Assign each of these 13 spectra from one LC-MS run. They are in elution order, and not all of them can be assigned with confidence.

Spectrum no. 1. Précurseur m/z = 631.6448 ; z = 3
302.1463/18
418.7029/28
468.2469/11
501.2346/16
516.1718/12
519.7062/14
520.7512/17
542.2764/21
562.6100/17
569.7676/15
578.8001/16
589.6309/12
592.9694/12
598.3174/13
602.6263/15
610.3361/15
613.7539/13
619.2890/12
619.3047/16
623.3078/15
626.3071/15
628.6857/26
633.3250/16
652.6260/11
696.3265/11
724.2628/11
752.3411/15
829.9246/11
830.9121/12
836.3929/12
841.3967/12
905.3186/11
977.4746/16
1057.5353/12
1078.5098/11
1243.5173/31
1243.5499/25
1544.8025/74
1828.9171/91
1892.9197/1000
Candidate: SM(+15.99)NPGKLDVVKQEM(+15.99)ER
Reliability: weak
Interpreted peaks:
| m/z | ion |
|---|---|
| 836.3929 | y6 |
| 418.7029 | y6^2+ |
| 1544.8025 | y13 |
| 829.9246 | y14^2+ |
| 1057.5353 | b10 |
| 623.3078 | y10-NH3^2+ |
| 841.3967 | b8-H2O |
| 520.7512 | b10-NH3^2+ |
| 1892.9197 | precursor |

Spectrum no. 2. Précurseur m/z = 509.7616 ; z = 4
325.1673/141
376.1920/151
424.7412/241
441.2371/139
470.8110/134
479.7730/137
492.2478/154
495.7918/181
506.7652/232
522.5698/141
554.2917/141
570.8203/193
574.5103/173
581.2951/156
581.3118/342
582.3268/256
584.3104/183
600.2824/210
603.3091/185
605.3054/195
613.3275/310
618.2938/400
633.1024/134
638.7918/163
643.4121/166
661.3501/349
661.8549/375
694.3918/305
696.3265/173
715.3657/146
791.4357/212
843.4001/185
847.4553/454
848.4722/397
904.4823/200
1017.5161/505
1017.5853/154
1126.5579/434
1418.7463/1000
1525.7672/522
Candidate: VKQDM(+15.99)PPVGGYGPIDYKR
Reliability: strong
Calculated monoisotopic mass: 2035.0197 Da | Mass error: -1.2 ppm | Matched intensity: 40% | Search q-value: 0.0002
Interpreted peaks:
| m/z | ion |
|---|---|
| 581.3118 | y4 |
| 694.3918 | y5 |
| 791.4357 | y6 |
| 848.4722 | y7 |
| 424.7412 | y7^2+ |
| 661.3501 | y12^2+ |
| 441.2371 | y12^3+ |
| 1418.7463 | y13 |
| 618.2938 | b5 |
| 554.2917 | y10-H2O^2+ |
| 600.2824 | b5-H2O |
| 661.8549 | y12^2+ isotope |

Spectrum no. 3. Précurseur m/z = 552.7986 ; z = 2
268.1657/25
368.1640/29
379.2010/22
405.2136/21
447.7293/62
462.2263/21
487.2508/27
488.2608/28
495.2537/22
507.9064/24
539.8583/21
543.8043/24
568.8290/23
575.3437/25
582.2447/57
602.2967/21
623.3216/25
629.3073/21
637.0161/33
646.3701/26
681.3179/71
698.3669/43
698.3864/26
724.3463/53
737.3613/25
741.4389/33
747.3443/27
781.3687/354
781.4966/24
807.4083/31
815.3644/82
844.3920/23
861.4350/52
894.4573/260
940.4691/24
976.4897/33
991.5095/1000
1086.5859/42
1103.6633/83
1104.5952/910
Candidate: LPLGSTEYPK
Reliability: very strong
Calculated monoisotopic mass: 1103.5863 Da | Mass error: -3.3 ppm | Matched intensity: 75% | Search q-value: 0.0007 | Protein: Bile salt-activated lipase (CEL, P30122)
Interpreted peaks:
| m/z | ion |
|---|---|
| 724.3463 | y6 |
| 781.3687 | y7 |
| 894.4573 | y8 |
| 447.7293 | y8^2+ |
| 991.5095 | y9 |
| 698.3669 | b7 |
| 861.4350 | b8 |
| 487.2508 | y9-H2O^2+ |
| 940.4691 | b9-H2O |
| 1104.5952 | precursor |
| 268.1657 | PLG internal |

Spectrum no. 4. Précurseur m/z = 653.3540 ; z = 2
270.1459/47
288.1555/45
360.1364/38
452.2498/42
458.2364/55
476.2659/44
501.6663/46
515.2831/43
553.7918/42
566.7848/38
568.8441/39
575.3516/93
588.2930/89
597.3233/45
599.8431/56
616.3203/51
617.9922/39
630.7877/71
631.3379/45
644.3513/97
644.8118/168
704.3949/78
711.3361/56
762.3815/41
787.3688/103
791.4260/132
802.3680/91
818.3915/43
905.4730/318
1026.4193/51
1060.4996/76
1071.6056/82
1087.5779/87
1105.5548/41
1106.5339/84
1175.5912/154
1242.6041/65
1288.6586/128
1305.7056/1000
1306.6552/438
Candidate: LSSLNSEVSTIR
Reliability: strong
Calculated monoisotopic mass: 1304.6936 Da | Mass error: -0.1 ppm | Matched intensity: 49% | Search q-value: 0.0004 | Protein: Adhesion G protein-coupled receptor E3 (ADGRE3, G5E538)
Interpreted peaks:
| m/z | ion |
|---|---|
| 575.3516 | y5 |
| 704.3949 | y6 |
| 791.4260 | y7 |
| 905.4730 | y8 |
| 288.1555 | b3 |
| 515.2831 | b5 |
| 1087.5779 | y10-H2O |
| 1175.5912 | y11-NH3 |
| 270.1459 | b3-H2O |
| 644.3513 | precursor-H2O^2+ |
| 1305.7056 | precursor |

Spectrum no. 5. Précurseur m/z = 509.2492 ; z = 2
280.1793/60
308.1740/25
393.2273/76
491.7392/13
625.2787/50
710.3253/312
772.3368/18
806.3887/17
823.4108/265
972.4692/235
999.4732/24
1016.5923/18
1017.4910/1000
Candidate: GHIQMFER
Reliability: strong
Calculated monoisotopic mass: 1016.4862 Da | Mass error: -2.3 ppm | Matched intensity: 79% | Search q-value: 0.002 | Protein: Nicotinamide/nicotinic acid mononucleotide adenylyltransferase 2 (NMNAT2, Q0VC59)
Interpreted peaks:
| m/z | ion |
|---|---|
| 710.3253 | y5 |
| 823.4108 | y6 |
| 308.1740 | b3 |
| 806.3887 | y6-NH3 |
| 280.1793 | a3 |
| 1017.4910 | precursor |

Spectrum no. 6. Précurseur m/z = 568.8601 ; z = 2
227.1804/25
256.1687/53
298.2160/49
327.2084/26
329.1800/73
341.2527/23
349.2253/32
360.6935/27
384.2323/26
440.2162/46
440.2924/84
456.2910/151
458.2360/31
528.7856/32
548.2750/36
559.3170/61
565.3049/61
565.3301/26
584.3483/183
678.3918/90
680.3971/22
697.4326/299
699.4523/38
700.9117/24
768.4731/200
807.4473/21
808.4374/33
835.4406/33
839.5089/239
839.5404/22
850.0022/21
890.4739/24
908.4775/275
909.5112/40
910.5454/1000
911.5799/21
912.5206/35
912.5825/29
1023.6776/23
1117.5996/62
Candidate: LIRGGSLPPVK
Reliability: moderate
Interpreted peaks:
| m/z | ion |
|---|---|
| 910.5454 | y9 |
| 440.2924 | b4 |
| 584.3483 | b6 |
| 697.4326 | b7 |
| 349.2253 | b7^2+ |
| 680.3971 | b7-NH3 |
| 384.2323 | IRGG internal |

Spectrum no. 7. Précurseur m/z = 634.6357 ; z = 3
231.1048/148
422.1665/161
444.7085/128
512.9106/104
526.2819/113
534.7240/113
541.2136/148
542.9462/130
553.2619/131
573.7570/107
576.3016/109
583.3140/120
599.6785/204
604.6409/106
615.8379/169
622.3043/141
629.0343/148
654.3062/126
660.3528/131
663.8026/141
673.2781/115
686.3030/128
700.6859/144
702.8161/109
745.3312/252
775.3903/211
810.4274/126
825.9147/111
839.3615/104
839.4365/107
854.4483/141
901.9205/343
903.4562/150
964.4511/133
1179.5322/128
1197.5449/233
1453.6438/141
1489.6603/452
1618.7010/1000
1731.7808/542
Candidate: VAIEYESFSTDSAFHAK
Reliability: strong
Calculated monoisotopic mass: 1900.8843 Da | Mass error: +0.5 ppm | Matched intensity: 45% | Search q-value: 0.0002 | Protein: Caspase-3 (CASP3, Q08DY9)
Interpreted peaks:
| m/z | ion |
|---|---|
| 660.3528 | y6 |
| 1197.5449 | y11 |
| 663.8026 | y12^2+ |
| 1489.6603 | y13 |
| 745.3312 | y13^2+ |
| 1618.7010 | y14 |
| 1731.7808 | y15 |
| 901.9205 | y16^2+ |
| 576.3016 | b5 |
| 1179.5322 | y11-H2O |

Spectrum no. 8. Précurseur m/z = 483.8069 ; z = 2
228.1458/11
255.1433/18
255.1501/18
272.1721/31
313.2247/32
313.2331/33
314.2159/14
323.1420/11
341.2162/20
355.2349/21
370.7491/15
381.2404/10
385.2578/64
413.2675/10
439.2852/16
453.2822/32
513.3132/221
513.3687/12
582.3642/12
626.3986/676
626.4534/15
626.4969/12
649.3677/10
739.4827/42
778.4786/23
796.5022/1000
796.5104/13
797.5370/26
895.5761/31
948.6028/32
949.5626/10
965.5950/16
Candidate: AVGILQLPR
Reliability: very strong
Calculated monoisotopic mass: 965.6022 Da | Mass error: -3.1 ppm | Matched intensity: 86% | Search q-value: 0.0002 | Protein: Granzyme A (GZMA, Q7YRZ7)
Interpreted peaks:
| m/z | ion |
|---|---|
| 272.1721 | y2 |
| 385.2578 | y3 |
| 513.3132 | y4 |
| 626.3986 | y5 |
| 739.4827 | y6 |
| 796.5022 | y7 |
| 895.5761 | y8 |
| 341.2162 | b4 |
| 582.3642 | b6 |
| 255.1433 | y2-NH3 |
| 313.2247 | a4 |
| 355.2349 | ILQ internal |

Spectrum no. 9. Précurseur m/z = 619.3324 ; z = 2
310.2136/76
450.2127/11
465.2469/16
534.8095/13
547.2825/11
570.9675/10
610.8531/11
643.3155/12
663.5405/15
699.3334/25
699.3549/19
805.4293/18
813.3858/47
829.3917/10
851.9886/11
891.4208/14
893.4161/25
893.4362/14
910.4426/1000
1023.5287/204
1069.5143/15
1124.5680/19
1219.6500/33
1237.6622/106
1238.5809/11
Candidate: ITIPNFSGNFK
Reliability: very strong
Calculated monoisotopic mass: 1236.6503 Da | Mass error: -0.0 ppm | Matched intensity: 87% | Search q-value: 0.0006 | Protein: Bactericidal permeability-increasing protein (BPI, P17453)
Interpreted peaks:
| m/z | ion |
|---|---|
| 465.2469 | y4 |
| 699.3549 | y6 |
| 813.3858 | y7 |
| 910.4426 | y8 |
| 1023.5287 | y9 |
| 1124.5680 | y10 |
| 893.4161 | y8-NH3 |
| 310.2136 | b3-H2O |
| 1237.6622 | precursor |

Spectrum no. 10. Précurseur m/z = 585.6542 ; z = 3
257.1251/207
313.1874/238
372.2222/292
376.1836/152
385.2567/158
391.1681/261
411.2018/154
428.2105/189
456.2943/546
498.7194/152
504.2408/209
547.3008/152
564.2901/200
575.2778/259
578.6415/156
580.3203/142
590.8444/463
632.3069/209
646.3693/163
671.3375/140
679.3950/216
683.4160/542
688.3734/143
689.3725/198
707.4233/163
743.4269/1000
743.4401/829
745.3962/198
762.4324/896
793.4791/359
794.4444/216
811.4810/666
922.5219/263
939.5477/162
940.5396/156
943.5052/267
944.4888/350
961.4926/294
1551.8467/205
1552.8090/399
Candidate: ALQDFLGAQQVQAPLR
Reliability: very strong
Calculated monoisotopic mass: 1753.9475 Da | Mass error: -3.8 ppm | Matched intensity: 43% | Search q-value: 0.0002 | Protein: Protein-arginine deiminase type-4 (PADI4, E1BCN3)
Interpreted peaks:
| m/z | ion |
|---|---|
| 385.2567 | y3 |
| 456.2943 | y4 |
| 683.4160 | y6 |
| 811.4810 | y7 |
| 939.5477 | y8 |
| 590.8444 | y11^2+ |
| 313.1874 | b3 |
| 428.2105 | b4 |
| 575.2778 | b5 |
| 688.3734 | b6 |
| 745.3962 | b7 |
| 944.4888 | b9 |
| 794.4444 | y7-NH3 |
| 922.5219 | y8-NH3 |
| 1552.8090 | y14-H2O |
| 671.3375 | b6-NH3 |
| 257.1251 | QQ internal |

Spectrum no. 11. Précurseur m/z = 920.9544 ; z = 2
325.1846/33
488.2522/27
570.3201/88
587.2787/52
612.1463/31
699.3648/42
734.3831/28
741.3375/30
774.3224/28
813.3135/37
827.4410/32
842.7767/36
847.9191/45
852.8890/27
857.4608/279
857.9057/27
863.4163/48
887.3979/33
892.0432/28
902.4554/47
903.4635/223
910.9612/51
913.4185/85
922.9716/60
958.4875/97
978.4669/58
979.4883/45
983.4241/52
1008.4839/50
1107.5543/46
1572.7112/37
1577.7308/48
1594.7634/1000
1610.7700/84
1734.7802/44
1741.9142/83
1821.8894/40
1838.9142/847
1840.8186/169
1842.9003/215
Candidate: FVPQVYEPFFPSGGNR
Reliability: strong
Calculated monoisotopic mass: 1839.8944 Da | Mass error: -0.1 ppm | Matched intensity: 30% | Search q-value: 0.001 | Protein: Phospholipid-transporting ATPase (ATP8B1, E1BPC3)
Interpreted peaks:
| m/z | ion |
|---|---|
| 587.2787 | y6 |
| 978.4669 | y9 |
| 1594.7634 | y14 |
| 734.3831 | b6 |
| 863.4163 | b7 |
| 1107.5543 | b9 |
| 1577.7308 | y14-NH3 |
| 325.1846 | VPQ internal |

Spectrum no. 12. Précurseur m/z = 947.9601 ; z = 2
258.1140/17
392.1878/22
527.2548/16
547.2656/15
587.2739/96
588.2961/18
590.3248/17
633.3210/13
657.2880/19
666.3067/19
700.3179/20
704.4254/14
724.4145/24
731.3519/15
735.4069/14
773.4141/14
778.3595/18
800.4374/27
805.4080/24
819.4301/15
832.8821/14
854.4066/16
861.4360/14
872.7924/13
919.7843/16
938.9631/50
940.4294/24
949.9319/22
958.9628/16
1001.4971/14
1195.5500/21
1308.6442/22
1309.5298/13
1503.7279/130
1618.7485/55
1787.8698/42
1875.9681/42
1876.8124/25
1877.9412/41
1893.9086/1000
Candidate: YLDPLEYSDVIPEADR
Reliability: strong
Calculated monoisotopic mass: 1893.8996 Da | Mass error: +3.2 ppm | Matched intensity: 21% | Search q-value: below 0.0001 | Protein: Integrin subunit alpha M (ITGAM, A0AAA9TSI5)
Interpreted peaks:
| m/z | ion |
|---|---|
| 587.2739 | y5 |
| 1001.4971 | y9 |
| 1503.7279 | y13 |
| 1618.7485 | y14 |
| 392.1878 | b3 |
| 731.3519 | b6 |
| 1195.5500 | b10 |
| 1308.6442 | b11 |
| 938.9631 | precursor-H2O^2+ |

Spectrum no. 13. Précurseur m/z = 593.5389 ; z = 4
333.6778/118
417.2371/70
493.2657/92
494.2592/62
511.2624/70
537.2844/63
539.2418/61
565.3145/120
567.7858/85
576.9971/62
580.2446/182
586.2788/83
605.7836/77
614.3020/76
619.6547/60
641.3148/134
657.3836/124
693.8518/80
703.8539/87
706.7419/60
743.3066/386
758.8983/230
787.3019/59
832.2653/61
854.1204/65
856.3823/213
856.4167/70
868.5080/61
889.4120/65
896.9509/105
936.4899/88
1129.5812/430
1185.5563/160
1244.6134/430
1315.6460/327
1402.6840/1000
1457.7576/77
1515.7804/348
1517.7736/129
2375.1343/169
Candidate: DGFLM(+15.99)YLLSADGSAFDLAHRR
Reliability: strong
Calculated monoisotopic mass: 2370.1427 Da | Mass error: -6.8 ppm | Matched intensity: 56% | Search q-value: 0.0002 | Protein: 1-phosphatidylinositol 4,5-bisphosphate phosphodiesterase delta-1 (PLCD1, P10895)
Interpreted peaks:
| m/z | ion |
|---|---|
| 493.2657 | y8^2+ |
| 1129.5812 | y10 |
| 1244.6134 | y11 |
| 1315.6460 | y12 |
| 1402.6840 | y13 |
| 1515.7804 | y14 |
| 580.2446 | b5 |
| 743.3066 | b6 |
| 856.3823 | b7 |
| 614.3020 | y11-NH3^2+ |

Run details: The sample was sourced from Bos taurus. Digestion of the proteins employed trypsin. Acquisition was done on timsTOF Pro.